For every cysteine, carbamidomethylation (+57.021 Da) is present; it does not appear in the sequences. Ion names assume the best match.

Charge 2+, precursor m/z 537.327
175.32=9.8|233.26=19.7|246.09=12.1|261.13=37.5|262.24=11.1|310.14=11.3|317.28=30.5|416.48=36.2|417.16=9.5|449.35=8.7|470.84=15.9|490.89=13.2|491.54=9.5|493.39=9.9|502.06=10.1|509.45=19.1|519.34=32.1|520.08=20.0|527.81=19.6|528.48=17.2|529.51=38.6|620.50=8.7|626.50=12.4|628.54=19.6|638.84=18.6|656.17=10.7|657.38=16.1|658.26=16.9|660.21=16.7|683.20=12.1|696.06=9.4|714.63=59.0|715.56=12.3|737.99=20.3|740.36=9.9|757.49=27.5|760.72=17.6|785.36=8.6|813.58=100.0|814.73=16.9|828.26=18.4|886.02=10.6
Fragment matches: 175.32 -> y1, 246.09 -> y2, 317.28 -> y3, 416.48 -> y4, 529.51 -> y5, 657.38 -> y6, 714.63 -> y7, 813.58 -> y8, 261.13 -> b2, 417.16 -> b4, 658.26 -> b6, 757.49 -> b7, 233.26 -> a2, 528.48 -> precursor-H2O 2+, 715.56 -> y7 iso1, 814.73 -> y8 iso1
Possible peptides:
- FLVGQLVAAR, 0.99
Mods: none
Theoretical neutral mass: 1072.6393 Da
Share of listed intensity explained: 55%
Cleavages seen: 8 of 9
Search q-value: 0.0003
Order taken from the database: F1-L2

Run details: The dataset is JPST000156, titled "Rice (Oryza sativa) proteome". Sample source (organism): Oryza sativa. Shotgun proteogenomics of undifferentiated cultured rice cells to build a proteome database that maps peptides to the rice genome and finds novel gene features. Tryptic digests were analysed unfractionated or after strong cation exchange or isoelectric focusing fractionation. Sample details: material: undifferentiated cultured cells; extract: tryptic digest. The protease here was trypsin. Instrument used: LTQ Orbitrap. The fragment scans are low resolution (about ±0.5 m/z).